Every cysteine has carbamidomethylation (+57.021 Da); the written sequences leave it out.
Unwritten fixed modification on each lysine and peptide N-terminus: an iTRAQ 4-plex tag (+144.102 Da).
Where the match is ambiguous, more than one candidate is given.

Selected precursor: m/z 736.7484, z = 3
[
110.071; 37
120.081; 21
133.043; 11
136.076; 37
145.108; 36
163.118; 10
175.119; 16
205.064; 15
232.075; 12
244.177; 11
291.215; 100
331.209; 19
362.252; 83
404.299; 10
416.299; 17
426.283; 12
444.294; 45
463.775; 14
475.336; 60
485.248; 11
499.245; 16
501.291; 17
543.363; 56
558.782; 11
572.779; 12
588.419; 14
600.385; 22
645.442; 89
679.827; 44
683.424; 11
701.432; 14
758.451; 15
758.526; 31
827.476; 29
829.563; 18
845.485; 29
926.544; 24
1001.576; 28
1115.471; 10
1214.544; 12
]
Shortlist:
1. VSIVGTGSVGM[+15.9949]ACAIGIIAK	secure, 99%
Modifications: oxidation on M11
Molecular formula: C90[13C]6H170N24[15N]2O28S2
Matched intensity: 74%
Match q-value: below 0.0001
Neutral mass: 2207.223 Da
Residues whose order the peaks leave open: V9-G10, M11-C13
Peak annotations:
291.215,y1 +K
362.252,y2 +A
475.336,y3 +I
588.419,y4 +I
645.442,y5 +G
758.526,y6 +I
829.563,y7 +A
244.177,b1 +V
331.209,b2 +S
444.294,b3 +I
543.363,b4 +V
600.385,b5 +G
701.432,b6 +T
758.451,b7 +G
845.485,b8 +S
1001.576,b10 +VG
426.283,b3-H2O
683.424,b6-H2O
827.476,b8-H2O
926.544,b9-H2O
416.299,a3
205.064,internal GM[+15.9949]
232.075,internal AC
133.043,C(cam) immonium
145.108,intact tag

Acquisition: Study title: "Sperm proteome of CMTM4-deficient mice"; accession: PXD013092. Source organism: Mus musculus. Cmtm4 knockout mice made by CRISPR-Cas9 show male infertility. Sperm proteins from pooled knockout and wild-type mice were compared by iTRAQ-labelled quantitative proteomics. Conditions of this sample: material: sperm; itraq mix: Cmtm4 knockout and wild type. The protein sample was treated with trypsin for digestion. Data were collected on Q Exactive.